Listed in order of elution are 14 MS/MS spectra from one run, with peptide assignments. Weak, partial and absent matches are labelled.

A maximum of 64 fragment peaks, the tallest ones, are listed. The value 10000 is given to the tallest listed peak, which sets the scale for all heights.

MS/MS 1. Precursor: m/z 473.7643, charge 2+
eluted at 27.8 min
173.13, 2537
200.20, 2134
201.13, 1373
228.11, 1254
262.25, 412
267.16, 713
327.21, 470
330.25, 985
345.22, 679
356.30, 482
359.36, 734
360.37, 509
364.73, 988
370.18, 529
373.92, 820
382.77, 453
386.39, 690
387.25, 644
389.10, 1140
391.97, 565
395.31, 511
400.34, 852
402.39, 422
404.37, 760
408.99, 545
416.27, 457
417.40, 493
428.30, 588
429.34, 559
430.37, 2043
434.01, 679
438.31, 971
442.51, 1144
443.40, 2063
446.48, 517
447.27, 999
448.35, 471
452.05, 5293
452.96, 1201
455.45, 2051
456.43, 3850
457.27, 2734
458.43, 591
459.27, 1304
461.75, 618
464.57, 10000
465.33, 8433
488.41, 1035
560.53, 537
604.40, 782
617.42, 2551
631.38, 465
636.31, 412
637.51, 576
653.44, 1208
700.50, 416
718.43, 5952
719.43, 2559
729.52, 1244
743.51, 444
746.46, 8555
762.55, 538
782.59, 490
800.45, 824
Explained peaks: y4 (488.41), y5 (617.42), y6 (746.46), y6++ (373.92), y7++ (430.37), b3 (330.25), b4 (459.27), b6 (729.52), b7 (800.45), y2-H2O (200.20), a2 (173.13), precursor-H2O++ (464.57)
Likeliest peptide: SLEEVK[Carbamyl]AK - 90%

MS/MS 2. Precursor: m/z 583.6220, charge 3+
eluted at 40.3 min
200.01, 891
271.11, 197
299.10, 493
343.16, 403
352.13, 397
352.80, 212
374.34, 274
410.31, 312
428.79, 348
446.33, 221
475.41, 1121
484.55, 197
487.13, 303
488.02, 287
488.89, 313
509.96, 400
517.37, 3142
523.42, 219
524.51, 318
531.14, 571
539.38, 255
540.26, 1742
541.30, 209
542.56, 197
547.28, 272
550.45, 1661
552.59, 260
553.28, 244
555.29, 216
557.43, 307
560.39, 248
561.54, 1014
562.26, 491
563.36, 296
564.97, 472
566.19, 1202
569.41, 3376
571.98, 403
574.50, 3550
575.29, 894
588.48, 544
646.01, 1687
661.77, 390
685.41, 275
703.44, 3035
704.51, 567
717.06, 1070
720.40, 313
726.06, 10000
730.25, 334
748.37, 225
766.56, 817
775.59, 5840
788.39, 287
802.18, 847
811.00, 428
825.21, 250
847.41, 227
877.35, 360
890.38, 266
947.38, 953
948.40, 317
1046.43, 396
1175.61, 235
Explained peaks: y3 (374.34), y4 (475.41), y5 (574.50), y6 (703.44), y11++ (646.01), y12++ (726.06), y13++ (775.59), y13+++ (517.37), y14++ (825.21), y14+++ (550.45), b2 (200.01), b3 (299.10), b6 (730.25), b7 (890.38), b8 (947.38), b9 (1046.43), b14++ (802.18), y6-H2O (685.41), y12-H2O++ (717.06), a3 (271.11), b13++ or y13-H2O++ (766.56), y6 isotope (704.51), b8 isotope (948.40)
Likeliest peptide: [Carbamyl]-GVVC[Carbamidomethyl]DRC[Carbamidomethyl]GVEVTRAK - 85% / other - 15%

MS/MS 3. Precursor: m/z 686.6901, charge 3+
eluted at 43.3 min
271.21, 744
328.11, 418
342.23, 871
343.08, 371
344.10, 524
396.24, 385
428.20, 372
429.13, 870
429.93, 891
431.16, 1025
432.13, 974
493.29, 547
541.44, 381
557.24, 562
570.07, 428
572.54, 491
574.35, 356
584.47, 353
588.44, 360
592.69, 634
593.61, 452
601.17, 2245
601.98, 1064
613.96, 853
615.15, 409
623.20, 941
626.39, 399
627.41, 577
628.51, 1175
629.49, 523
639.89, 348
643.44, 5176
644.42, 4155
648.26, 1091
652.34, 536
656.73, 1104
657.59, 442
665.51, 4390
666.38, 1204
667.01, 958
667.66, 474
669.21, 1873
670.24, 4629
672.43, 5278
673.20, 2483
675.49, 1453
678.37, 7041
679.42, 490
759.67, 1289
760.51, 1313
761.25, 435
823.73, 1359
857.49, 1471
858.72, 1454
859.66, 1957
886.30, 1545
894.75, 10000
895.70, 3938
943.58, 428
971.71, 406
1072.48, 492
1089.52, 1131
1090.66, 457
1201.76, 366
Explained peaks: y5 (574.35), y7 (760.51), y8 (857.49), y8++ (429.13), y11++ (628.51), y13++ (759.67), y14++ (823.73), y16++ (894.75), b2 (271.21), b3 (342.23), b10 (1201.76), b10++ (601.17), y5-NH3 (557.24), b4-NH3 (396.24)
Likeliest peptide: [Carbamyl]-VKAAQYVRQNPGEVC[Carbamidomethyl]PAK - 75% / VK[Carbamyl]AAQYVRQNPGEVC[Carbamidomethyl]PAK - 5% / other - 20%

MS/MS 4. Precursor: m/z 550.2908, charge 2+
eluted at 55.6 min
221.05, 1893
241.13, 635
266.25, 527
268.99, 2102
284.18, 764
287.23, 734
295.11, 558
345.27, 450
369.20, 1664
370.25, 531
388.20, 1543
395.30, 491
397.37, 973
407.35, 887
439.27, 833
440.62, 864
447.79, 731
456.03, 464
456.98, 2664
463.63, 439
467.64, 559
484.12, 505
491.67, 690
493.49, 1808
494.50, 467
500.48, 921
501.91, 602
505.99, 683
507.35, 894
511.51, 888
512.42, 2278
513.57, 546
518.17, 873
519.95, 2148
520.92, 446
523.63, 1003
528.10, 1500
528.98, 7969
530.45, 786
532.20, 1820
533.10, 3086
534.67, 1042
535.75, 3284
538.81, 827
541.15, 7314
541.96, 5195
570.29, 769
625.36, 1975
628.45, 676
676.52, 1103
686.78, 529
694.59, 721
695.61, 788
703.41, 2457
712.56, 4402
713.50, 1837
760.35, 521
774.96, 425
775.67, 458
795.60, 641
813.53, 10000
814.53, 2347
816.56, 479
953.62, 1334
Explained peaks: y2 (284.18), y3 (397.37), y4 (512.42), y5 (625.36), y6 (712.56), y7 (813.53), y7++ (407.35), y8++ (456.98), y9++ (500.48), b3 (287.23), b4 (388.20), b7 (703.41), b8 (816.56), b9 (953.62), y2-H2O (266.25), y6-H2O (694.59), y7-H2O (795.60), b6-H2O (570.29), precursor-H2O++ (541.15), y4 isotope (513.57), y6 isotope (713.50), y7 isotope (814.53)
Likeliest peptide: [Carbamyl]-GSVTSLDLHK - 85% / other - 15%

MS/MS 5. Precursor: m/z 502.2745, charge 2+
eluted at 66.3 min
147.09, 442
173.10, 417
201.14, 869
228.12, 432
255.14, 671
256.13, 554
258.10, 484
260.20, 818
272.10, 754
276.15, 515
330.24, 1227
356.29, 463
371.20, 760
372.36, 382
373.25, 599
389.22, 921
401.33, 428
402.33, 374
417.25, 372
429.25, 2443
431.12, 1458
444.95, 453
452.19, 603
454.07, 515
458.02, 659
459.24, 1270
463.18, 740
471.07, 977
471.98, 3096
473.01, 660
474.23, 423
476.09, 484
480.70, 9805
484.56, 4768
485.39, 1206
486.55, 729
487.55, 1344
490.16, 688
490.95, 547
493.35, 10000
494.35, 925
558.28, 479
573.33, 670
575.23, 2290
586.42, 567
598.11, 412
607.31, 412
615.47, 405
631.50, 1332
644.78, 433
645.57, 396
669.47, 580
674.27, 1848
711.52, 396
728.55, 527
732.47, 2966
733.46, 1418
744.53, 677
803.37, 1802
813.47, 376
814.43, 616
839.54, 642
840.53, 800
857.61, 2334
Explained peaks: y1 (147.09), y2 (276.15), y3 (389.22), y4 (490.16), y6 (732.47), b2 (272.10), b5 (615.47), b6 (728.55), b7 (857.61), b7++ (429.25), y3-H2O (371.20), b2-NH3 (255.14), b6-NH3 (711.52), b7-H2O (839.54), b7-NH3 (840.53), precursor-H2O++ (493.35), y6 isotope (733.46)
Likeliest peptide: RDIETIEK - 65% / other - 35%

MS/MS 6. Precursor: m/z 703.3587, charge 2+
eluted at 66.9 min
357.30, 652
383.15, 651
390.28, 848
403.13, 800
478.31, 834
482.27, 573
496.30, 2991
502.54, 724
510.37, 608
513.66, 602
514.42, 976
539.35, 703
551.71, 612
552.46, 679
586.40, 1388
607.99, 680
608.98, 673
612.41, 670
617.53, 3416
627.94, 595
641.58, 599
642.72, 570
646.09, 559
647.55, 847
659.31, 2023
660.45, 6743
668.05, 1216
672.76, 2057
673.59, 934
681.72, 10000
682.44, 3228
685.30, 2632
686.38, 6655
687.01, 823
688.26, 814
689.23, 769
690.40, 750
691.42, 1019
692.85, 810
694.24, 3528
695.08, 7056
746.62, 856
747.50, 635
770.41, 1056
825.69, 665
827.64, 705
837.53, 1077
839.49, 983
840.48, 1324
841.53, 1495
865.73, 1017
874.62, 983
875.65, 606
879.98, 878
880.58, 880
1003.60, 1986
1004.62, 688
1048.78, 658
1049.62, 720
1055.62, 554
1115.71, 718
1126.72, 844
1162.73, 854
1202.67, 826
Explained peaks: y6 (647.55), y7 (746.62), y8 (874.62), y9 (1003.60), y9++ (502.54), y11++ (617.53), b3 (403.13), b5 (660.45), b9 (1115.71), b10 (1202.67), b4-H2O (514.42), precursor-H2O++ (694.24), y8 isotope (875.65), y9 isotope (1004.62)
Likeliest peptide: [Carbamyl]-EMVEQVRLSSGK - 85% / other - 15%

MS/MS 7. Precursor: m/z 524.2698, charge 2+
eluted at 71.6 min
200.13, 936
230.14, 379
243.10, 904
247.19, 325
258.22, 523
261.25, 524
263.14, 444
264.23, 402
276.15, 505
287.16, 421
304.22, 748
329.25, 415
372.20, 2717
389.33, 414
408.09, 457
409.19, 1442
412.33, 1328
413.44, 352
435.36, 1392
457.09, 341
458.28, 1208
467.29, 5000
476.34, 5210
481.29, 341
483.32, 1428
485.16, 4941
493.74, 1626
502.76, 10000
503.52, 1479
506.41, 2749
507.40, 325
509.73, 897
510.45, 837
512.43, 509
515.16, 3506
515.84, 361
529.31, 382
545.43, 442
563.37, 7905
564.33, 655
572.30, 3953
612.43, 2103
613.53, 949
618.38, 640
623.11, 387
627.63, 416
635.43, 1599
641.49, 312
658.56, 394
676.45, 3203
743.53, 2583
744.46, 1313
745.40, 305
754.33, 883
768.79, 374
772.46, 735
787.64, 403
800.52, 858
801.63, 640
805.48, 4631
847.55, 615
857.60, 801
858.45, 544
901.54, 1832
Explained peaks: y2 (276.15), y3 (389.33), y4 (476.34), y5 (563.37), y6 (676.45), y7 (805.48), b2 (243.10), b3 (372.20), b4 (485.16), b5 (572.30), b7 (772.46), b8 (901.54), y2-H2O (258.22), y5-H2O (545.43), b7-H2O (754.33), y4-H2O or y8-H2O++ (458.28), y8++ or b4-H2O (467.29), precursor-H2O++ (515.16), y5 isotope (564.33)
Likeliest peptide: [Carbamyl]-AQELSSLEK - 90%

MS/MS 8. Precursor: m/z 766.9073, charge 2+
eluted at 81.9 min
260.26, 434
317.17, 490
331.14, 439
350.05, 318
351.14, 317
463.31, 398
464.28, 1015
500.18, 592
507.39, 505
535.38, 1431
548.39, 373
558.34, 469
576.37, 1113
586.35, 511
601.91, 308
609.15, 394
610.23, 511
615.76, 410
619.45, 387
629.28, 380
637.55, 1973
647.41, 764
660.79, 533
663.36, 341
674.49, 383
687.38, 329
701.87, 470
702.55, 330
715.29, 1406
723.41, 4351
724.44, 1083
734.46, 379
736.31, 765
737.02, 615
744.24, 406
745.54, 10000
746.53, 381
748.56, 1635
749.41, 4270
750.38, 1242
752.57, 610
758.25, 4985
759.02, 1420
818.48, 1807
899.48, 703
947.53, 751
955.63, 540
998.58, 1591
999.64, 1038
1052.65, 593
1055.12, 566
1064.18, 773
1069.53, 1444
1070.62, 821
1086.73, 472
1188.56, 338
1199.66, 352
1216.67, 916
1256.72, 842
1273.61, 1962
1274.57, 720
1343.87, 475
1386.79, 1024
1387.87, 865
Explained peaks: y3 (317.17), y4 (464.28), y5 (535.38), y8 (818.48), y9 (947.53), y11++ (601.91), y13++ (701.87), b3 (331.14), b5 (586.35), b6 (715.29), b8 (899.48), b9 (998.58), b10 (1069.53), b11 (1216.67), b13 (1386.79), y10-NH3 (1086.73), b10-NH3 (1052.65), b11-NH3 (1199.66), a5 (558.34), a6 (687.38), a11 (1188.56), y12++ or b12++ (637.55), y12-NH3 or b12-NH3 (1256.72), b12 or y12 (1273.61), precursor-H2O++ (758.25), b9 isotope (999.64), b10 isotope (1070.62), b13 isotope (1387.87)
Likeliest peptide: [Carbamyl]-SEAVREPSVAFGIK - 85% / other - 15%

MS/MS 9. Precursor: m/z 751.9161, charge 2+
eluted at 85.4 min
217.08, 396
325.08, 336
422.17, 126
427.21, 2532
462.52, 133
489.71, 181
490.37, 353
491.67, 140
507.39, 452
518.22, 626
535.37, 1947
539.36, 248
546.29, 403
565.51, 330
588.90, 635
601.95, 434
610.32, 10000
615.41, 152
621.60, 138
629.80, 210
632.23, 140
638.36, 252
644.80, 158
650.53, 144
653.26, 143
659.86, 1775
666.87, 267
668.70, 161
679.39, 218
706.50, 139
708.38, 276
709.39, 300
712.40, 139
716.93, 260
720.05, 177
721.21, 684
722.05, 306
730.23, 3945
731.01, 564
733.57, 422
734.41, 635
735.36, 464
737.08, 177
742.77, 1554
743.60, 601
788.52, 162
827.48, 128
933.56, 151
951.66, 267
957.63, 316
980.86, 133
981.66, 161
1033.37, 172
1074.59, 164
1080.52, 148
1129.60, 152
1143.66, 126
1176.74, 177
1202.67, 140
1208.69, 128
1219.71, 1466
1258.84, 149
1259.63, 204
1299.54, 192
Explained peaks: y6 (546.29), y9 (951.66), y11 (1219.71), y11++ (610.32), y12++ (659.86), b8 (957.63), b5-NH3 (535.37), precursor-H2O++ (742.77)
Likeliest peptide: IAVPK[Carbamyl]EYLGEGVGK - 60% / [Carbamyl]-IAVPKEYLGEGVGK - 25% / other - 15%

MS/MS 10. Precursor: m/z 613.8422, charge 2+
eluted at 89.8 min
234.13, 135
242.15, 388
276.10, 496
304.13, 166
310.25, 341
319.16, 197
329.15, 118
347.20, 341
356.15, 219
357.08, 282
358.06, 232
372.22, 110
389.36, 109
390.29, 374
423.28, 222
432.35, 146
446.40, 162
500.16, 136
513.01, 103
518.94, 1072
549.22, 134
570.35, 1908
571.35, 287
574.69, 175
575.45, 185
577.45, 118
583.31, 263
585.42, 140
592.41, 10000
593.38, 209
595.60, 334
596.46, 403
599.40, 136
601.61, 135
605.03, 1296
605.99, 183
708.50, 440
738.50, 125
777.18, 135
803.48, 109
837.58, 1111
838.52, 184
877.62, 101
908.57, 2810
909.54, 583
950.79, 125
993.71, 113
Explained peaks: y3 (347.20), y6 (708.50), y7 (837.58), y8 (908.57), y9++ (518.94), b3 (390.29), y5-NH3 (592.41), precursor-H2O++ (605.03), y5-NH3 isotope (593.38), y7 isotope (838.52), y8 isotope (909.54)
Likeliest peptide: [Carbamyl]-FKAEVYVLSK - 70% / FK[Carbamyl]AEVYVLSK - 15% / other - 15%

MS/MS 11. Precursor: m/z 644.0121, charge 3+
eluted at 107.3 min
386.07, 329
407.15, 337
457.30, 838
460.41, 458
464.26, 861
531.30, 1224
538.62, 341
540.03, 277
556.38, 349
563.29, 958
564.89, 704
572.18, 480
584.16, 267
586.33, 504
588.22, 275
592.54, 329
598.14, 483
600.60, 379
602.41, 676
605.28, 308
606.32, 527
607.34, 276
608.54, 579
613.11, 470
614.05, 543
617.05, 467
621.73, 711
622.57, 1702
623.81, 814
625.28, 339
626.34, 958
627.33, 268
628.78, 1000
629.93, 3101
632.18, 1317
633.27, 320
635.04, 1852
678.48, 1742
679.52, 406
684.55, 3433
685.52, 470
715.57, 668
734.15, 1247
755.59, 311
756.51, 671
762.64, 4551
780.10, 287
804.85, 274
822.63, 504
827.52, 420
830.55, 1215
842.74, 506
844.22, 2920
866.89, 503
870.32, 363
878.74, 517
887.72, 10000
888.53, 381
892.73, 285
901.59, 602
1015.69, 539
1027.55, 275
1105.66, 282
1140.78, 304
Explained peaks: y6 (678.48), y10++ (606.32), y12++ (684.55), y13++ (734.15), y14++ (762.64), y16++ (887.72), b3 (407.15), b10 (1105.66), b8-H2O (830.55), y15++ or b15++ (844.22), y6 isotope (679.52)
Likeliest peptide: [Carbamyl]-ISYGVGVERTFPVHTPK - 85% / other - 15%

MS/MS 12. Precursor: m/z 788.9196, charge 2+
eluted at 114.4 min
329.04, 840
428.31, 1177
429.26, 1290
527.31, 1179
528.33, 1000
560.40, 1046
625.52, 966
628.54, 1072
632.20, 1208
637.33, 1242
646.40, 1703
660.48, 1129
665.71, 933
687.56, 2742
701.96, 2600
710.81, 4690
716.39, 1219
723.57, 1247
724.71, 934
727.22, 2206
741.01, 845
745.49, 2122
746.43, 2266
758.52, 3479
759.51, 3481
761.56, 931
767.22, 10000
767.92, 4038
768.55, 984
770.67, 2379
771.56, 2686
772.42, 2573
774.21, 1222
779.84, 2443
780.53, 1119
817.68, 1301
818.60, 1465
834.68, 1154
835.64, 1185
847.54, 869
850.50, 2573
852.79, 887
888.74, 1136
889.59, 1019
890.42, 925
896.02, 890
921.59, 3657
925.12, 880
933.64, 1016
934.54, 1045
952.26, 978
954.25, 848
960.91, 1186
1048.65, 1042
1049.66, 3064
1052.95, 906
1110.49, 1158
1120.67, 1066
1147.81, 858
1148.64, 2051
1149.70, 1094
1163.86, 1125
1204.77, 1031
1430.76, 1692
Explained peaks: y6 (687.56), y7 (850.50), y8 (921.59), y9 (1049.66), y11++ (646.40), y12++ (710.81), b4 (528.33), b12 (1430.76), precursor-H2O++ (779.84)
Likeliest peptide: [Carbamyl]-LEQNQAYSNLLLK - 90%

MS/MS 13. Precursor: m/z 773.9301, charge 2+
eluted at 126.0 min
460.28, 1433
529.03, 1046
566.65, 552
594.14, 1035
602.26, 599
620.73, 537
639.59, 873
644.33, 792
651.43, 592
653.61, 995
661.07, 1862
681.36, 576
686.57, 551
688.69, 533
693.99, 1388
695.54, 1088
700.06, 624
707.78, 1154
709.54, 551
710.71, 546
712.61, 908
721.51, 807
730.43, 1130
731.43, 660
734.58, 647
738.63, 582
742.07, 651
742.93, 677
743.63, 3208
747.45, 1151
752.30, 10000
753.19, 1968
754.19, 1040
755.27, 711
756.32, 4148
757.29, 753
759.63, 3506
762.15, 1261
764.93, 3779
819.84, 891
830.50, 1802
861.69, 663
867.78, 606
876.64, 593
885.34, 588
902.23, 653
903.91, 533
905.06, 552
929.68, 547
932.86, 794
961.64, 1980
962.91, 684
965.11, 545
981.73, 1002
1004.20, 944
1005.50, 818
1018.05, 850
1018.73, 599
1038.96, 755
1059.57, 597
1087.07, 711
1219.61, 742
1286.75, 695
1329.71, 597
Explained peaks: y4 (460.28), y6 (644.33), y7 (759.63), y8 (830.50), y9 (961.64), y11 (1219.61), y12++ (661.07), b12 (1329.71), precursor-H2O++ (764.93)
Likeliest peptide: LLTSK[Carbamyl]MADAILEAK - 60% / [Carbamyl]-LLTSKMADAILEAK - 25%

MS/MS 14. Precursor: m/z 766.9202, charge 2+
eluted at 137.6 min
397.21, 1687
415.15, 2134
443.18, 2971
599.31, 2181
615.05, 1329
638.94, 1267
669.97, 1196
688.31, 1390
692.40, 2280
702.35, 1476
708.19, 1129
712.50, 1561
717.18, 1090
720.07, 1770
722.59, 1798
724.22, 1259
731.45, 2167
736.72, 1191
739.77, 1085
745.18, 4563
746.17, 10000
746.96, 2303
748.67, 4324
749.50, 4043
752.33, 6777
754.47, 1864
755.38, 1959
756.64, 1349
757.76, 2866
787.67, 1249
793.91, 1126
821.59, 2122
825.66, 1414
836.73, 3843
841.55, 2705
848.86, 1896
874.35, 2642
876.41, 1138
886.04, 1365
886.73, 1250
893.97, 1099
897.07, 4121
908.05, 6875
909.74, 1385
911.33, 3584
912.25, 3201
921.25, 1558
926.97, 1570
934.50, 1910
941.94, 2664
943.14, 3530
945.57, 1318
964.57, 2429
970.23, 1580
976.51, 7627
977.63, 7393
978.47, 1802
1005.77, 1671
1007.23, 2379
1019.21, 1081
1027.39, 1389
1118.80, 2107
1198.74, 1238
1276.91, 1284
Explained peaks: y6 (692.40), y7 (821.59), y8 (934.50), y10 (1118.80), b4 (415.15), b6 (599.31), b7 (712.50), b8 (841.55), b11 (1198.74), b4-H2O (397.21)
Likeliest peptide: [Carbamyl]-NGTVIALEPFISTK - 40% / other - 60%

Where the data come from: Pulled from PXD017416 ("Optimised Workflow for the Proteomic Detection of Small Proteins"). Sampled organism(s): Bacillus subtilis subsp. subtilis str. 168. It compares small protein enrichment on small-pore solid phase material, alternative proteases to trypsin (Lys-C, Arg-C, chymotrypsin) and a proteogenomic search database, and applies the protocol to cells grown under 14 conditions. Sample details: strain: 168 trp+; material: cells; extract: Lys-C digest; method: LTQ Orbitrap Elite, CID. Proteolysis was carried out with trypsin. Fragmentation was done with CID. Fragment m/z values are accurate only to about 0.5.